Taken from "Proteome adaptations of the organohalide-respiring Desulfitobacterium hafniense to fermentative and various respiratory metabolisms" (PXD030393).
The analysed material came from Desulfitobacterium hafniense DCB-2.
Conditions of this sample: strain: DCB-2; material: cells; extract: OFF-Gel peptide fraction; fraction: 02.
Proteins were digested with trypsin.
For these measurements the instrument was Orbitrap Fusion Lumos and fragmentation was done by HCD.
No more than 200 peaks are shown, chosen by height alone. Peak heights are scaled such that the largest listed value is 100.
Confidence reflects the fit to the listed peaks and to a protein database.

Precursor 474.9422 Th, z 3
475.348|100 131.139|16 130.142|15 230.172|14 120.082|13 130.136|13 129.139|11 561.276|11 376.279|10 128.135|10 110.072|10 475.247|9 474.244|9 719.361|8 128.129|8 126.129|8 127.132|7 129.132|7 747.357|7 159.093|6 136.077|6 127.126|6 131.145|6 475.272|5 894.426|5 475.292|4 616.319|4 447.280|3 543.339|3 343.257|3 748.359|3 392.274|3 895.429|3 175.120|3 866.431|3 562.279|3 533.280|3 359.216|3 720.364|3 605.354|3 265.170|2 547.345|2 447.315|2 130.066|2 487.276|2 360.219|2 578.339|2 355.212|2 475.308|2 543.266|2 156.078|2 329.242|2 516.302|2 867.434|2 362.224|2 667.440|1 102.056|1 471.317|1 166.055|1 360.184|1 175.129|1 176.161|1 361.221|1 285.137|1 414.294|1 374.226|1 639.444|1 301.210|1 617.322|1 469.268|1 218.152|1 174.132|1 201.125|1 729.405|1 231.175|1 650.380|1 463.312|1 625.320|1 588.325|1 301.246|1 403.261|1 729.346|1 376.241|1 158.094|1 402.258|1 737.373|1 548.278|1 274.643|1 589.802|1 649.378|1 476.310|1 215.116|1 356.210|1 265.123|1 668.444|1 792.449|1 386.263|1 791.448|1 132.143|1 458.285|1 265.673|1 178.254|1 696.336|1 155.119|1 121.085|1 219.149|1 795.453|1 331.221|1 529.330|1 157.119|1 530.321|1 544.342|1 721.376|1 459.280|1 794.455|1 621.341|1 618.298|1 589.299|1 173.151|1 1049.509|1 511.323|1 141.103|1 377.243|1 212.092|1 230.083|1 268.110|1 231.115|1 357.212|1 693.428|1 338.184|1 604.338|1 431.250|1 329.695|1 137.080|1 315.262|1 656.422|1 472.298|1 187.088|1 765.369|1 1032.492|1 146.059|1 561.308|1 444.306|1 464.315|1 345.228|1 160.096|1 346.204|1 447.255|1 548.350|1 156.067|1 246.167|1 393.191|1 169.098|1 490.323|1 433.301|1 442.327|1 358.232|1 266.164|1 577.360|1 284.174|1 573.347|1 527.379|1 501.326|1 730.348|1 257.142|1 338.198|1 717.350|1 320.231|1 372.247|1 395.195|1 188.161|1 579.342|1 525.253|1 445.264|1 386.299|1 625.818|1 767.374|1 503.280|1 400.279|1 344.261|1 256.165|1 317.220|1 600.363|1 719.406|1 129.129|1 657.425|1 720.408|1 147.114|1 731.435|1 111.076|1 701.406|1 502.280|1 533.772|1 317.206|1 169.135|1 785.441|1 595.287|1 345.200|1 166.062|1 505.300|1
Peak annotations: y1 at 376.279, y2 at 490.323, y3 at 547.345, b1 at 301.210, b2 at 358.232, b3 at 487.276, b4 at 616.319, b5 at 729.405, y3-H2O at 529.330, y3-NH3 at 530.321, a3 at 459.280, a4 at 588.325, a5 at 701.406, p-NH3³⁺ at 469.268, imm(E) at 102.056, imm(F) at 120.082, tag ion at 230.172, reporter ion at 126.129, reporter ion at 127.126, reporter ion at 127.132, reporter ion at 128.129, reporter ion at 128.135, reporter ion at 129.129, reporter ion at 129.132, reporter ion at 129.139, reporter ion at 130.136, reporter ion at 130.142, reporter ion at 131.139, reporter ion at 131.145, imm(F) isotope at 121.085, reporter ion isotope at 132.143, tag ion isotope at 231.175, y3 isotope at 548.350, b4 isotope at 617.322
Possible sequences:
  [+229.1629]-AGEELFGNK[+229.1629] (almost certain, 98%)
Modifications: a TMT 6/10/11-plex tag on the N-terminus and a TMT 6/10/11-plex tag on K9
Formula: C58[13C]8H105N13[15N]2O19
Theoretical neutral mass: 1421.7920 Da
Precursor mass error: +8.9 ppm
Bond coverage: 8 of 8
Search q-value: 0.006
Measured neutral mass: 1421.805 Da
Order not fixed by the main ion series: none
Probably co-isolated: [+229.1629]-LAEIAYEQTR, 3+, precursor 474.94. Ions: y1 at 175.120, b2 at 414.294, b3 at 543.339, b4 at 656.422, y5 at 696.336, y6 at 767.374